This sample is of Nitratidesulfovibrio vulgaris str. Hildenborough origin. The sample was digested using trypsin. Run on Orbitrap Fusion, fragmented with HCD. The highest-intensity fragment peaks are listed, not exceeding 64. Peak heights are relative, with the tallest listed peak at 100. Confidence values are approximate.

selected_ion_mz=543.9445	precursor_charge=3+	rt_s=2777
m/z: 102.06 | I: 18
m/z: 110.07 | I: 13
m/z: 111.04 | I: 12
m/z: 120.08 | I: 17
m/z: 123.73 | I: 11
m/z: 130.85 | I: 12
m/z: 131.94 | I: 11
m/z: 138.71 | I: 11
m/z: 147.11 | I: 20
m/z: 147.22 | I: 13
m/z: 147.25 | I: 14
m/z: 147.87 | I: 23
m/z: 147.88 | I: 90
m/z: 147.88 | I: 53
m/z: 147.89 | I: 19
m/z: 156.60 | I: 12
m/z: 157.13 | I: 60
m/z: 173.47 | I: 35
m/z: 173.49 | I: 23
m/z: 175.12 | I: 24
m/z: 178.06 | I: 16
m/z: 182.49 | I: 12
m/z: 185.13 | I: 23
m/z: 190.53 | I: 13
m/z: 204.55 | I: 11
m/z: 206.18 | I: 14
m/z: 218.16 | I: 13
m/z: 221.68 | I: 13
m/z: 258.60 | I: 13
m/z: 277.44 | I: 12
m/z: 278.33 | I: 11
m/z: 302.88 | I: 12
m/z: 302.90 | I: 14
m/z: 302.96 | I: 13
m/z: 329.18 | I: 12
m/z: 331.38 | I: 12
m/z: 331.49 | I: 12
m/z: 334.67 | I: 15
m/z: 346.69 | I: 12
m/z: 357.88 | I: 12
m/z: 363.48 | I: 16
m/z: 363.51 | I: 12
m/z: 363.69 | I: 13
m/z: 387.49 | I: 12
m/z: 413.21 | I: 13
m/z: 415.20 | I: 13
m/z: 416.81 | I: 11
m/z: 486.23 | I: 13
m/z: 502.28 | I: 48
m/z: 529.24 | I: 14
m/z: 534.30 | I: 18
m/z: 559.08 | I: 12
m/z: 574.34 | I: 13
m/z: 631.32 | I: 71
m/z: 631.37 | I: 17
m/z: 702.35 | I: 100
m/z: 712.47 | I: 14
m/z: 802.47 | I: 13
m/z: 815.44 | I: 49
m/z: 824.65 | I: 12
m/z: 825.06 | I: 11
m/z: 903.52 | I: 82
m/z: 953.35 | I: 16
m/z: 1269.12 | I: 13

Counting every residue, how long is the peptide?
The peptide is 15 residues long.

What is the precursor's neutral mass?
Evaluating 3 × (m/z − 1.00728) gives 1628.812 Da.

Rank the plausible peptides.
QSAQAVTELAEQAQR
Probability: 99%

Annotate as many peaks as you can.
imm(E) (102.06) | y1 (175.12) | b4 (415.20) | b5 (486.23) | y4 (502.28) | y5 (631.32) | y6 (702.35) | y7 (815.44)

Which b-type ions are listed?
b4 and b5.

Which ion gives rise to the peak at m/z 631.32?
The signal at m/z 631.32 is annotated y5: the last 5 residues (EQAQR), charge 1+.

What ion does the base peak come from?
The ion observed at m/z 702.35 is y6. It represents the last 6 residues (AEQAQR), charge 1+.